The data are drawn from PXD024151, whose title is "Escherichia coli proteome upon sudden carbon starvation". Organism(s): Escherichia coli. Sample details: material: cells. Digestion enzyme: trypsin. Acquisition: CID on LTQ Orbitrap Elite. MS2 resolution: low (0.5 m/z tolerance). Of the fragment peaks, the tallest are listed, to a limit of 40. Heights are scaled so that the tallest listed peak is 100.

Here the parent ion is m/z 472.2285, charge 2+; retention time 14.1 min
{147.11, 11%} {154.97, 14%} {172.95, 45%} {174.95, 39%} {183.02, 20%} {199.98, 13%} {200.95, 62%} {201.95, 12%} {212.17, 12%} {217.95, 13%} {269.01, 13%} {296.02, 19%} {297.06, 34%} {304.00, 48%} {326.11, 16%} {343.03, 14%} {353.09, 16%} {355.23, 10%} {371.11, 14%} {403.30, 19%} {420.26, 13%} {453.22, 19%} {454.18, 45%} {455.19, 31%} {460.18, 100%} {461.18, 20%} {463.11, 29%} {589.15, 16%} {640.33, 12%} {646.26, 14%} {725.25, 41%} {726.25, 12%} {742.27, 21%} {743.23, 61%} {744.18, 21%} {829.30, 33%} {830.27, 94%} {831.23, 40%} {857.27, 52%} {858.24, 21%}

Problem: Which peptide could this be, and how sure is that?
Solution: ISN[Ammonia-loss]GEGVER 0.90

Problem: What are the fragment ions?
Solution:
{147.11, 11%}[n/a] {154.97, 14%}[n/a] {172.95, 45%}[a2] {174.95, 39%}[y1] {183.02, 20%}[b2-H2O] {199.98, 13%}[n/a] {200.95, 62%}[b2] {201.95, 12%}[n/a] {212.17, 12%}[n/a] {217.95, 13%}[n/a] {269.01, 13%}[n/a] {296.02, 19%}[n/a] {297.06, 34%}[n/a] {304.00, 48%}[y2] {326.11, 16%}[n/a] {343.03, 14%}[n/a] {353.09, 16%}[n/a] {355.23, 10%}[b4] {371.11, 14%}[n/a] {403.30, 19%}[y3] {420.26, 13%}[n/a] {453.22, 19%}[n/a] {454.18, 45%}[n/a] {455.19, 31%}[n/a] {460.18, 100%}[y4] {461.18, 20%}[y4 13C] {463.11, 29%}[prec-H2O++] {589.15, 16%}[y5] {640.33, 12%}[b7] {646.26, 14%}[y6] {725.25, 41%}[n/a] {726.25, 12%}[n/a] {742.27, 21%}[n/a] {743.23, 61%}[y7] {744.18, 21%}[y7 13C] {829.30, 33%}[n/a] {830.27, 94%}[y8] {831.23, 40%}[y8 13C] {857.27, 52%}[n/a] {858.24, 21%}[n/a]

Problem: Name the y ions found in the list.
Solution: y1, y2, y3, y4, y5, y6, y7 and y8.

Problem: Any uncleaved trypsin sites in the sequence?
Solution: Count: 0.

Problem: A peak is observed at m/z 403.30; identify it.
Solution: The ion observed at m/z 403.30 is y3. It represents the last 3 residues (VER), charge 1+.

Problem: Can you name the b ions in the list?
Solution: b2, b4 and b7.